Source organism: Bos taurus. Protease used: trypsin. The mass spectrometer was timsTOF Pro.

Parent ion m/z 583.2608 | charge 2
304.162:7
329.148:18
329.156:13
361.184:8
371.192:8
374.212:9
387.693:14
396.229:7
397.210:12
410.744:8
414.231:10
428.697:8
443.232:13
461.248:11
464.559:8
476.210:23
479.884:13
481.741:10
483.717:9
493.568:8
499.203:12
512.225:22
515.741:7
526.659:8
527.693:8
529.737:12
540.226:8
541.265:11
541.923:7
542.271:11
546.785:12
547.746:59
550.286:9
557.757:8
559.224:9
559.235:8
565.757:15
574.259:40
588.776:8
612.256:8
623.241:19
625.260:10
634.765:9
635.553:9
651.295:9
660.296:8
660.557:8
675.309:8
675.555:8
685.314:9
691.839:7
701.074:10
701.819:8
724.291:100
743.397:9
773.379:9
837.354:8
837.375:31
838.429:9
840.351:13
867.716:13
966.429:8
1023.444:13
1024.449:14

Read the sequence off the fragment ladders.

Since the precursor at m/z 583.2608 has charge 2+, its neutral mass is 1164.507 Da.

From a start of water plus a proton (19.018), the y ions read from the C-terminal end:
y2 304.162: +285.144 = a gap (could be E + R, or V + W, in either order)
y3 361.184: +57.022 = G
y4 476.210: +115.026 = D
y5 623.241: +147.031 = M(+15.99)
y6 724.291: +101.050 = T
y7 837.375: +113.084 = L/I
y8 966.429: +129.054 = E
y9 1023.444: +57.015 = G
Last y -> MH+ (whole peptide): 142.07 = tentatively A + A

That gives {142.07}GELTM[Oxidation]DG{285.144}; these steps do not settle the rest. Each L may be isoleucine.

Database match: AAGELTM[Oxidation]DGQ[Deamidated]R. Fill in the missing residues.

The gap of 142.07 is AA, calculated 142.074.
The gap of 285.144 is Q[Deamidated]R, calculated 285.144.
Its calculated mass is 1164.508 Da, and the precursor gives 1164.507.

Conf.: near certain, 98%
Identified fragments:
724.291	y6
547.746	y10 2+
574.259	precursor-H2O 2+
837.375	y7
476.210	y4
512.225	y9 2+
623.241	y5
329.148	b4
1024.449	y9 iso1
1023.444	y9
483.717	y8 2+
773.379	y7-CH4SO
361.184	y3
371.192	internal AGEL
966.429	y8
660.296	y6-CH4SO
304.162	y2
515.741	y10-CH4SO 2+